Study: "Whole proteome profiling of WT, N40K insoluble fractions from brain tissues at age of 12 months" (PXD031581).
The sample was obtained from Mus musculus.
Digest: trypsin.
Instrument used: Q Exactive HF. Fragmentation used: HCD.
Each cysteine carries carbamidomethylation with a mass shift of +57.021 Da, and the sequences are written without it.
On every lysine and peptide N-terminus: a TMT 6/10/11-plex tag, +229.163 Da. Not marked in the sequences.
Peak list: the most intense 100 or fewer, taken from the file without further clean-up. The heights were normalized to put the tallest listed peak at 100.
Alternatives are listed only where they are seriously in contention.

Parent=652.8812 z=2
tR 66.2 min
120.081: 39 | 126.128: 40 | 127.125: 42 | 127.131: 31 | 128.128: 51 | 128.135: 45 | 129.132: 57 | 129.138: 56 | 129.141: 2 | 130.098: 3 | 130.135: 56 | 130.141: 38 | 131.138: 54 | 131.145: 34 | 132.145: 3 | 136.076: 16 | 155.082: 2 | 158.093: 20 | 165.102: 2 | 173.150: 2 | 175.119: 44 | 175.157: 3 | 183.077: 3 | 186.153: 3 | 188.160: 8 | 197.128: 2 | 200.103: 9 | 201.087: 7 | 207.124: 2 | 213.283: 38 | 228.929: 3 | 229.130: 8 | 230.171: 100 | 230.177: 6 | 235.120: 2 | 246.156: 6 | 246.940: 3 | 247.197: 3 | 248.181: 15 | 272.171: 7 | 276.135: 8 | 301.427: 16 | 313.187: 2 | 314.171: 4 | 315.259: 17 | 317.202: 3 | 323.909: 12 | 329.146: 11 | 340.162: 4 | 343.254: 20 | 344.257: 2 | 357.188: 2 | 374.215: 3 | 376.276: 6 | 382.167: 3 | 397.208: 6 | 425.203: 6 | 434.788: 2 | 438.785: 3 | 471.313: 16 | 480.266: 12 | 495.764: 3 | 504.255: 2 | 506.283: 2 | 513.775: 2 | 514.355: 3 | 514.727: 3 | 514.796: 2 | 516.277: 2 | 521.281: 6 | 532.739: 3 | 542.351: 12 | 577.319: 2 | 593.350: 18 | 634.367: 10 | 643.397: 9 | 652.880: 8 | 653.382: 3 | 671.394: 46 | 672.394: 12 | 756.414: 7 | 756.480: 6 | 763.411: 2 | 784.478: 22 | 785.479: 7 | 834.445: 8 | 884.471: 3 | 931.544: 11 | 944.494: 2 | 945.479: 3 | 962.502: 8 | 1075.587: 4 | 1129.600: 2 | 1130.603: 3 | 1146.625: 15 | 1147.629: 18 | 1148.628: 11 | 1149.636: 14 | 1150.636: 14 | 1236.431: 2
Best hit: LQAEIFQAR
Reliability: 99%
Elemental formula: C56[13C]4H98N15[15N]O16
Share of listed intensity explained: 73%
Backbone bonds with an ion: 8 of 8
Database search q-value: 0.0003
From protein: Apolipoprotein E (Apoe, P08226)
Order not fixed by the main ion series: none
Explained peaks: 230.171 -> intact tag, 129.132 -> reporter, 130.135 -> reporter, 129.138 -> reporter, 131.138 -> reporter, 128.128 -> reporter, 671.394 -> b4, 128.135 -> reporter, 175.119 -> y1, 127.125 -> reporter, 126.128 -> reporter, 120.081 -> imm F, 130.141 -> reporter, 131.145 -> reporter, 127.131 -> reporter, 784.478 -> b5, 343.254 -> b1, 158.093 -> y1-NH3, 315.259 -> a1, 471.313 -> b2, 672.394 -> b4 isotope, 542.351 -> b3, 931.544 -> b6, 329.146 -> QAE internal, 634.367 -> y5, 643.397 -> a4, 834.445 -> y7, 229.130 -> y2-NH3, 652.880 -> p^2, 962.502 -> y8, 785.479 -> b5 isotope, 246.156 -> y2, 521.281 -> y4, 756.480 -> a5, 314.171 -> AEI internal, 374.215 -> y3, 514.355 -> a3, 653.382 -> p^2 isotope, 945.479 -> y8-NH3, 944.494 -> y8-H2O, 357.188 -> y3-NH3, 344.257 -> b1 isotope, 504.255 -> y4-NH3, 763.411 -> y6, 129.141 -> reporter
Probable second peptide in the scan: SYLYQLQQEAPHPR, 3+, precursor 653.68. Ions: 272.171 -> y2, 480.266 -> b2, 506.283 -> y4, 577.319 -> y5, 593.350 -> b3, 756.414 -> b4, 884.471 -> b5